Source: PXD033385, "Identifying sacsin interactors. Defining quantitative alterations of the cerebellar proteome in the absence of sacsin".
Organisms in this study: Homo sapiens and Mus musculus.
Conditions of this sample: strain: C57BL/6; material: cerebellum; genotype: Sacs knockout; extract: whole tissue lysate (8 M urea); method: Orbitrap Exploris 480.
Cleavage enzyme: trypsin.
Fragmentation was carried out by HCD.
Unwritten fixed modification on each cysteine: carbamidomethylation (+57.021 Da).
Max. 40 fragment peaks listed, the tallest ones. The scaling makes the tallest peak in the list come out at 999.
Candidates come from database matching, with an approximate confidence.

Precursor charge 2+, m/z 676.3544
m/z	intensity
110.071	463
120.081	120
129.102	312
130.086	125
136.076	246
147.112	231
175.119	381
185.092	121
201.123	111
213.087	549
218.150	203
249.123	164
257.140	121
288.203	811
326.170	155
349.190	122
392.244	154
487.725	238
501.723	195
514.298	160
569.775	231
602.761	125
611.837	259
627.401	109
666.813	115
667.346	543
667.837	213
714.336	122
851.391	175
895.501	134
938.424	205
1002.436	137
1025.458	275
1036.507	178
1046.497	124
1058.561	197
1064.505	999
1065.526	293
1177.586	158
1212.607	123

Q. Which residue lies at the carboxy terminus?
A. The residue is arginine (R).

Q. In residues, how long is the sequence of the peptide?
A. Peptide length = 10 residues.

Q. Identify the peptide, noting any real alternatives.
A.
1) EFYERLPELR (prob. 0.99)

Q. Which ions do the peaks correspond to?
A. 175.12: y1 +R; 288.20: y2 +L; 514.30: y4 +PE; 392.24: y6^2 +RL; 611.84: y9^2 +FYE; 1064.51: b8; 1177.59: b9 +L; 895.50: y7-NH3; 1058.56: y8-NH3; 1046.50: b8-H2O; 249.12: a2; 1036.51: a8; 667.35: p-H2O^2; 667.84: p-NH3^2; 120.08: immonium F; 136.08: immonium Y

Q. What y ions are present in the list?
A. y1, y2, y4, y6 and y9.